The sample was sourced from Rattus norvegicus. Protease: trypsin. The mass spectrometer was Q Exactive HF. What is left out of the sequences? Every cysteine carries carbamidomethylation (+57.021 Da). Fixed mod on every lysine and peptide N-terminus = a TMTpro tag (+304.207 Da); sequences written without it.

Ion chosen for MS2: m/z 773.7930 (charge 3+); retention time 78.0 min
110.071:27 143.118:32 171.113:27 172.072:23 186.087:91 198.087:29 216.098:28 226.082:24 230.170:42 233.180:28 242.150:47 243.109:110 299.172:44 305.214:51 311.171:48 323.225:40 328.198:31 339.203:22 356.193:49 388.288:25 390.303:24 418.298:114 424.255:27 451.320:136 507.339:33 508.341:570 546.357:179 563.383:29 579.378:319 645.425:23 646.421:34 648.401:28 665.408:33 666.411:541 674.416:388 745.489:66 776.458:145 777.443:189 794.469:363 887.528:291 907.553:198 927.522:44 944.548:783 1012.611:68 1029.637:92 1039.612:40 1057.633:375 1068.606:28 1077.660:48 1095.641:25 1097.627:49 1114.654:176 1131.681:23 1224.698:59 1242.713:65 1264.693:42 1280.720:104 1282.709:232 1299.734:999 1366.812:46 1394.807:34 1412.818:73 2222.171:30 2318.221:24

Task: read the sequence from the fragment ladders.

Neutral mass 2318.357 Da (precursor m/z 773.7930, 3+).

From a start of water plus a proton (19.018), the y ions read from the C-terminal end:
y1 451.320: +432.302 = K(+304.21)
y2 508.341: +57.021 = G
y3 579.378: +71.037 = A
y4 666.411: +87.033 = S
y5 794.469: +128.058 = Q
y6 907.553: +113.084 = L/I
y8 1077.660: +170.107 = perhaps A + V, or G + L/I (order unknown)
Final y -> MH+: 1241.70 = a gap, not read here

Stepping through the b ions from the N-terminus, beginning from a proton (1.007):
b1 418.298: +417.291 = L/I with the terminal +304.21
b2 546.357: +128.059 = Q
b3 674.416: +128.059 = Q
b5 887.528: +213.112 = perhaps G + R, or N + V (order unknown)
b6 944.548: +57.020 = G
b7 1057.633: +113.085 = L/I
b8 1114.654: +57.021 = G
b9 1242.713: +128.059 = Q
b10 1299.734: +57.021 = G
b11 1412.818: +113.084 = L/I

Combined: LQQ(213.112 Da)GLGQGLLQSAGK. These steps give only the mass of each gap. L = Leu or Ile.

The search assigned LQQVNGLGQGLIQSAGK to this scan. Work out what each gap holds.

The gap of 213.112 is VN, calculated 213.111.
Calculated mass 2318.357 Da; observed 2318.357 Da.

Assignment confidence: 0.99
Marked peaks: internal-GL-28 at 143.118, internal-GL at 171.113, internal-NG at 172.072, internal-GQ at 186.087, internal-QS-18 at 198.087, internal-QS at 216.098, internal-IQ at 242.150, internal-GQG at 243.109, internal-LGQ at 299.172, whole tag at 305.214, internal-QQV at 356.193, a1 at 390.303, b1 at 418.298, y1 at 451.320, y2 at 508.341, b2 at 546.357, y3 at 579.378, a3 at 646.421, y4-18 at 648.401, y4 at 666.411, b3 at 674.416, y5-18 at 776.458, y5-17 at 777.443, y5 at 794.469, b5 at 887.528, y6 at 907.553, b6-17 at 927.522, b6 at 944.548, a7 at 1029.637, b7 at 1057.633, y8 at 1077.660, b8-17 at 1097.627, b8 at 1114.654, b9-18 at 1224.698, b9 at 1242.713, b10-17 at 1282.709, b10 at 1299.734, b11-18 at 1394.807, b11 at 1412.818